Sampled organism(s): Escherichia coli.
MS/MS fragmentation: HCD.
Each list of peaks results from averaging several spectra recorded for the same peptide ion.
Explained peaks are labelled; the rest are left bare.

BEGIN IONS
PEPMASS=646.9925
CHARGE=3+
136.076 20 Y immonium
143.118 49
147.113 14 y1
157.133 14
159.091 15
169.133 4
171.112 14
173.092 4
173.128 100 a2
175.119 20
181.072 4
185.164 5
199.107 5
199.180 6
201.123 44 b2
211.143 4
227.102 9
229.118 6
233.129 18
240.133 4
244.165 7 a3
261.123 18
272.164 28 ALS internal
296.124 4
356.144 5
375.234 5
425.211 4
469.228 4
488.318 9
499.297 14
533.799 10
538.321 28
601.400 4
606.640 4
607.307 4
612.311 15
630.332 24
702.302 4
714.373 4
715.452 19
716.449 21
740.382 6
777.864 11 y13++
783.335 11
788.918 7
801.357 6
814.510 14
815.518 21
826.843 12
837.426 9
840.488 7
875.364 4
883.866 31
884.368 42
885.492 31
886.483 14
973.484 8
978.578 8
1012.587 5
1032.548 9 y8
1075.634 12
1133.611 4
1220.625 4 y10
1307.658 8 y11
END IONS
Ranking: {"SIALSC[Carbamidomethyl]SSTFPEHYLVK": "99%"}
Modified residues: carbamidomethylation on C6
Chemical formula: C87H135N21O27S
Matched intensity: 28%
Source protein: Sensor protein EvgS (evgS, P30855)
Protein positions: 807-823
Organism: Escherichia coli
Stretches of unproven order: S1-I2, A3-L4, S5-C6, S8-T9, F10-V16